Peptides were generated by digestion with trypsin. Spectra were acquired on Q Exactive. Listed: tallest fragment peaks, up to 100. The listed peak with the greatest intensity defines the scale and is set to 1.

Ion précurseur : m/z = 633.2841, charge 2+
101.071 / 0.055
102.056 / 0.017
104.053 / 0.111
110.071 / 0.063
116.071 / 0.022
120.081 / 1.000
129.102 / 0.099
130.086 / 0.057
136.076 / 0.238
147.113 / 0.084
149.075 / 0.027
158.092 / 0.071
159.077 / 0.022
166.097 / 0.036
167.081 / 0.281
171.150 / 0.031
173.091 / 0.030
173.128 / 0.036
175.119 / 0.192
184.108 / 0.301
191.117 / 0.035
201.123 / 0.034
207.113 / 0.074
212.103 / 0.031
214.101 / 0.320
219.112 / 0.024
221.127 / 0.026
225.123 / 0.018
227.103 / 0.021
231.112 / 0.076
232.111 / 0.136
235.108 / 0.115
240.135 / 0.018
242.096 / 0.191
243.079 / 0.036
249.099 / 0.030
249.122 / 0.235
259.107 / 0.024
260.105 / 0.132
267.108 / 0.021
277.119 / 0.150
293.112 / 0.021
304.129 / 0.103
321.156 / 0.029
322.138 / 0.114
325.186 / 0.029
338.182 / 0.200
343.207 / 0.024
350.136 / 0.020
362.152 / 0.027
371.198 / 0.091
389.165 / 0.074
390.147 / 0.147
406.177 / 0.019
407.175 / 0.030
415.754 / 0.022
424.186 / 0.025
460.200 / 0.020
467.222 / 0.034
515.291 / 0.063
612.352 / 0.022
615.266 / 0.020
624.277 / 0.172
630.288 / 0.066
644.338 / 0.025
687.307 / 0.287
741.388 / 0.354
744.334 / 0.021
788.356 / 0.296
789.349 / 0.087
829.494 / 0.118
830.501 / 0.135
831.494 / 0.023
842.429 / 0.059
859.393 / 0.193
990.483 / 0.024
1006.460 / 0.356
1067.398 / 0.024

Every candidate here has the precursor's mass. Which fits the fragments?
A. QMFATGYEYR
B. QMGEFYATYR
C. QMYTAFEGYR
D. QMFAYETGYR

Answer: A

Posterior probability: 99%
Fragment assignments:
a1 101.071
immonium E 102.056
immonium M 104.053
immonium F 120.081
immonium Y 136.076
y1-NH3 158.092
internal TG 159.077
internal AT 173.091
y1 175.119
internal FA-CO 191.117
internal FA 219.112
a2 232.111
b2-H2O 242.096
b2-NH3 243.079
b2 260.105
internal YE 293.112
internal TGY-H2O 304.129
y2-NH3 321.156
internal TGY 322.138
y2 338.182
internal GYE 350.136
b3-H2O 389.165
b3-NH3 390.147
b3 407.175
b4-H2O 460.200
y3 467.222
precursor-H2O++ 624.277
y4 630.288
y5 687.307
y6 788.356
y7 859.393
y8 1006.460